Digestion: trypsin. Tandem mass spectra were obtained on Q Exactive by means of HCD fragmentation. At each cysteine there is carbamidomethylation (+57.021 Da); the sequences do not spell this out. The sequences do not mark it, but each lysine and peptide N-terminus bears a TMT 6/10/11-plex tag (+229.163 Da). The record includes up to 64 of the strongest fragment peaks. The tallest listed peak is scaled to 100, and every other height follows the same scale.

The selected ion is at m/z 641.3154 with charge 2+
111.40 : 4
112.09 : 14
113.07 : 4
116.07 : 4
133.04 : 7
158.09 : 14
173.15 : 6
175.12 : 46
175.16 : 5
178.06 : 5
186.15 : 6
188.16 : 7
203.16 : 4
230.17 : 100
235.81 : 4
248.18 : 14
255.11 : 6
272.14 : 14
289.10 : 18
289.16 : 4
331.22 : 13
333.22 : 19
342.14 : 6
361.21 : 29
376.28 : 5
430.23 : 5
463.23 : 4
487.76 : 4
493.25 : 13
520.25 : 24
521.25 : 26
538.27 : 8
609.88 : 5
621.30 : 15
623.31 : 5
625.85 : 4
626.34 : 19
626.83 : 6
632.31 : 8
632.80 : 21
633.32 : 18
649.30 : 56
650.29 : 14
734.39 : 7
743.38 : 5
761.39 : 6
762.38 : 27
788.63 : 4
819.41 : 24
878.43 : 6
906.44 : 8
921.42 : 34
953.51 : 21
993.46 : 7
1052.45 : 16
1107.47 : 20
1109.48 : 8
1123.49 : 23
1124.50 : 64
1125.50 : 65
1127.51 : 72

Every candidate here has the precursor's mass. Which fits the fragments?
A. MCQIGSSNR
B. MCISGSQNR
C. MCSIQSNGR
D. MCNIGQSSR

Answer: A, MCQIGSSNR.

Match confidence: 0.99
Matched peaks:
ion	m/z
immonium R-NH3	112.09
immonium C(cam)	133.04
y1-NH3	158.09
y1	175.12
cleaved tag	230.17
y2-NH3	272.14
CQ internal	289.10
y2	289.16
a1	333.22
b1	361.21
y4	463.23
a2	493.25
y5	520.25
b2	521.25
a3	621.30
p-H2O^2+	632.31
p-NH3^2+	632.80
y6	633.32
b3	649.30
a4	734.39
y7-H2O	743.38
y7	761.39
b4	762.38
b5	819.41
b6	906.44
y8	921.42
b7	993.46